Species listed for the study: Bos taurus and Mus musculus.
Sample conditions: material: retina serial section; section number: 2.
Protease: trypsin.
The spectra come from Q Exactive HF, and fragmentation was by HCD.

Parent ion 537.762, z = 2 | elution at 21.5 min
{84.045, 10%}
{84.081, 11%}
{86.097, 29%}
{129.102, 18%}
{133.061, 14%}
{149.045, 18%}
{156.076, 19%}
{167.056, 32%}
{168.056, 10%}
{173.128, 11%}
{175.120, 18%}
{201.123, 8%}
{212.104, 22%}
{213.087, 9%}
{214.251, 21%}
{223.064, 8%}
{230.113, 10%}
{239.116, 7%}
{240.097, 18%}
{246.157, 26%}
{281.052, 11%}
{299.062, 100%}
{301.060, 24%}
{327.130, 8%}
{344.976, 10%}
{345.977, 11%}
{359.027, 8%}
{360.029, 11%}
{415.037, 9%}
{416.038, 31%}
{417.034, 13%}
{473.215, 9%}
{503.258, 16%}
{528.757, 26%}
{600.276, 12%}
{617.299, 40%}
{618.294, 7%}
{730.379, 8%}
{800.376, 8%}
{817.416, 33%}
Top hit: QESLNQEAR (99%)
Chemical formula: C42H71N15O18
Matched intensity: 36%
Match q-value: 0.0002
Protein: Sodium/potassium/calcium exchanger 1 (Slc24a1, Q91WD8)
Position in protein: 659-667
Interpreted peaks:
  84.045 imm(E-H2O)
  86.097 imm(L/I)
  175.120 y1
  230.113 a2
  240.097 b2-H2O
  246.157 y2
  327.130 b3-H2O
  503.258 y4
  528.757 parent-H2O^2+
  600.276 y5-NH3
  617.299 y5
  730.379 y6
  817.416 y7